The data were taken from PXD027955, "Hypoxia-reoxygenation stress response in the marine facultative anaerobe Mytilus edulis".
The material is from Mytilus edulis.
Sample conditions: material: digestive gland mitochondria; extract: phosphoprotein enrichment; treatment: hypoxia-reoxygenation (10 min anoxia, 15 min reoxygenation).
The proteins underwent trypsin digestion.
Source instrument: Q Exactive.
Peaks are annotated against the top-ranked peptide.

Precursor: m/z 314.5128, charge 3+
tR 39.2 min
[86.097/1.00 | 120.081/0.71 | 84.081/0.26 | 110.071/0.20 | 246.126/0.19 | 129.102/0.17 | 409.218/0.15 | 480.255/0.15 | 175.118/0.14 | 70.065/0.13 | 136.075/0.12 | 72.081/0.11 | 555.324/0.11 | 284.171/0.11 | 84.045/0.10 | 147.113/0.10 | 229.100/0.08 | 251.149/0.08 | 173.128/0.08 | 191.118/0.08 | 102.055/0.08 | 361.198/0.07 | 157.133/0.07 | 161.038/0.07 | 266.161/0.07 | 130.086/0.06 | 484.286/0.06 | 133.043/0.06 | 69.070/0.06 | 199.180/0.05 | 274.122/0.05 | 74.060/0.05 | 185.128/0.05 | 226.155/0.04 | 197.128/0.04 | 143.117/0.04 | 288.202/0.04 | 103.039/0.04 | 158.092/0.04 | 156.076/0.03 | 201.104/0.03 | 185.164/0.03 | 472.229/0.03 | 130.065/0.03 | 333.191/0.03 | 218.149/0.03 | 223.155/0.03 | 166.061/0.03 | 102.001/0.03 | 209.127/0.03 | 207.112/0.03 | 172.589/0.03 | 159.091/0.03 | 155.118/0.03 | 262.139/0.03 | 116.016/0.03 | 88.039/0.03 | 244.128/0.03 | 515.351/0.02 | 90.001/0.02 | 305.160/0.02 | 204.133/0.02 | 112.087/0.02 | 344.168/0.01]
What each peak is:
147.113 → y1 +K
74.060 → y1(2+)
284.171 → y2 +H
484.286 → y4 +SL
555.324 → y5 +A
274.122 → b2 +C(cam)I
129.102 → y1-H2O
130.086 → y1-NH3
266.161 → y2-H2O
133.043 → a1
246.126 → a2
409.218 → internal-ASLH
84.081 → immonium K-NH3
86.097 → immonium L/I
110.071 → immonium H
Leading candidate: C(cam)IIASLHK
How sure: 98%
Mass error: +0.2 ppm | Share of listed intensity explained: 46% | Bond coverage: 5 of 7 | Organism: Mytilus edulis